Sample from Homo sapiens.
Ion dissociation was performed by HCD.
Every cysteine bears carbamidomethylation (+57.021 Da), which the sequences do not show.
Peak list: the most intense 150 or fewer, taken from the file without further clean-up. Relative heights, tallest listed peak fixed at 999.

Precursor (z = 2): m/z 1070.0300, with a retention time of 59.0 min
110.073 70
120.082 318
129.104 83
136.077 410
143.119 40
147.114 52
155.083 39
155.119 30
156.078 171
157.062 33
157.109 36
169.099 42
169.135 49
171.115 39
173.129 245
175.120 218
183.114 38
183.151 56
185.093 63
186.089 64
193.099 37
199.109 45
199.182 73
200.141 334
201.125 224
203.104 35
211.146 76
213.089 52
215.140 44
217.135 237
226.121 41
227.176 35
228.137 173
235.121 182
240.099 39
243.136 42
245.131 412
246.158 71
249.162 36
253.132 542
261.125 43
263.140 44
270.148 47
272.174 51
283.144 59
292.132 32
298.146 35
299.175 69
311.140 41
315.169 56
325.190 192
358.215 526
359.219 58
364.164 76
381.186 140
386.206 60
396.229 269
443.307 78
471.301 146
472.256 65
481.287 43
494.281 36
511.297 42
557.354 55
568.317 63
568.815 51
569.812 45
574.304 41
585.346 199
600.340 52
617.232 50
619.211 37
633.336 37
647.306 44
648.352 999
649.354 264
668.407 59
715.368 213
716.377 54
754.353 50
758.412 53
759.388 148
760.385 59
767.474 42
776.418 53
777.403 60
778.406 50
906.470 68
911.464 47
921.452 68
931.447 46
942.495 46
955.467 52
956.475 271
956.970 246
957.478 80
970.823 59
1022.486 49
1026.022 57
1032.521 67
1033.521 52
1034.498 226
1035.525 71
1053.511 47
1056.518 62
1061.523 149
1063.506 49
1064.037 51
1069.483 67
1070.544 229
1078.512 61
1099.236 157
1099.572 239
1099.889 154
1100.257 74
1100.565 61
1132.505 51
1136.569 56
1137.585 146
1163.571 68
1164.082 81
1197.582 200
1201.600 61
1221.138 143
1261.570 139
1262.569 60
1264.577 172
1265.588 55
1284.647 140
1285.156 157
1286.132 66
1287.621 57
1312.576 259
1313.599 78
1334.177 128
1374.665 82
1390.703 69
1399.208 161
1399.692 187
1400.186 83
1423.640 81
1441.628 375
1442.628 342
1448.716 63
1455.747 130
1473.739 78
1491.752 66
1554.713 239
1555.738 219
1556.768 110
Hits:
#1 NLPFLIEDYEEQPGLQPH (near certain)
PTMs: none
Chemical formula: C98H143N23O31
Theoretical neutral mass: 2138.0320 Da
Error: +6.3 ppm
Share of listed intensity explained: 56%
Bonds covered: 14 of 17
Protein match: Tetratricopeptide repeat protein 13 (TTC13, Q8NBP0)
Species: Homo sapiens
Annotation:
m/z 110.073: immonium H
m/z 120.082: immonium F
m/z 136.077: immonium Y
m/z 143.119: int(GL-CO)
m/z 155.083: int(PG)
m/z 156.078: y_1
m/z 171.115: int(GL)
m/z 183.151: int(LP-CO)
m/z 199.182: int(LI-CO)
m/z 200.141: a_2
m/z 211.146: int(LP)
m/z 215.140: int(IE-CO)
m/z 217.135: int(PF-CO)
m/z 226.121: int(QP)
m/z 227.176: int(LI)
m/z 228.137: b_2
m/z 235.121: y_2-H2O
m/z 243.136: int(IE)
m/z 245.131: int(PF)
m/z 253.132: y_2
m/z 283.144: int(QPG)
m/z 299.175: int(GLQ)
m/z 325.190: b_3
m/z 358.215: int(LPF)
m/z 359.219: int(LPF) M+1
m/z 364.164: y_3-NH3
m/z 381.186: y_3
m/z 396.229: int(QPGL)
m/z 471.301: int(LPFL)
m/z 472.256: b_4
m/z 494.281: y_4
m/z 568.317: b_5-NH3
m/z 585.346: b_5
m/z 600.340: int(PFLIE)
m/z 648.352: y_6
m/z 649.354: y_6 M+1
m/z 715.368: int(PFLIED)
m/z 716.377: int(PFLIED) M+1
m/z 759.388: y_7-NH3
m/z 760.385: y_7-NH3 M+1
m/z 776.418: y_7
m/z 942.495: b_8
m/z 956.475: y_16^2
m/z 956.970: y_16^2 M+1
m/z 957.478: y_16^2 M+2
m/z 1034.498: y_9
m/z 1061.523: parent-NH3^2
m/z 1197.582: y_10
m/z 1312.576: y_11
m/z 1423.640: y_12-H2O
m/z 1441.628: y_12
m/z 1442.628: y_12 M+1
m/z 1554.713: y_13